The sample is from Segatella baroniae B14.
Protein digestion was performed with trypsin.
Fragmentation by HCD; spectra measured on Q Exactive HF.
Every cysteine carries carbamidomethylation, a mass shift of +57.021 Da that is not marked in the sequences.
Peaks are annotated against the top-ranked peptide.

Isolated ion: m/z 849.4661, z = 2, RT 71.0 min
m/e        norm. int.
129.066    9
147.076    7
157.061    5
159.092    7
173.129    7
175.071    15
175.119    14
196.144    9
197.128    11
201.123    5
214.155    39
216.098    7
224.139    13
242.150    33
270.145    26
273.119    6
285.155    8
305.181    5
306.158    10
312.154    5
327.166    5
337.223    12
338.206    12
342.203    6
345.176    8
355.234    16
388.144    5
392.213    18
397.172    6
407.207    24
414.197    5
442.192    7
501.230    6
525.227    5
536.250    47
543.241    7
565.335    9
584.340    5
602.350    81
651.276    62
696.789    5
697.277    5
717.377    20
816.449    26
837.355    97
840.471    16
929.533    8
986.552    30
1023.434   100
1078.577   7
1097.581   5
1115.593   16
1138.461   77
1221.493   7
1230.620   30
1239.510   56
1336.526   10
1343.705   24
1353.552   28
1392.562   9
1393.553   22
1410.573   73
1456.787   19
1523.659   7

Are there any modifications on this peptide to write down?
Negative.

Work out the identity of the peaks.
214.155 a2; 224.139 b2-18; 242.150 b2; 305.181 y3; 312.154 internal VDP; 337.223 b3-18; 338.206 b3-17; 342.203 internal ILD; 355.234 b3; 392.213 y4; 565.335 b5-18; 584.340 y6-18; 602.350 y6; 717.377 y7; 816.449 y8; 840.471 p-18^2+; 929.533 y9; 986.552 y10; 1078.577 b10-18; 1097.581 y11-18; 1115.593 y11; 1230.620 y12; 1343.705 y13; 1456.787 y14

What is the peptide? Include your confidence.
QIILDEGIVDPISGTK (confidence 0.99)
Further peaks fit a co-eluting peptide: SSLGNTDWWDETMR/2 at m/z 849.36, with 175.071 b2; 175.119 y1; 306.158 y2; 345.176 b4; 407.207 y3; 536.250 y4; 651.276 y5; 837.355 y6; 1023.434 y7; 1138.461 y8; 1239.510 y9; 1353.552 y10; 1392.562 b12; 1410.573 y11; 1523.659 y12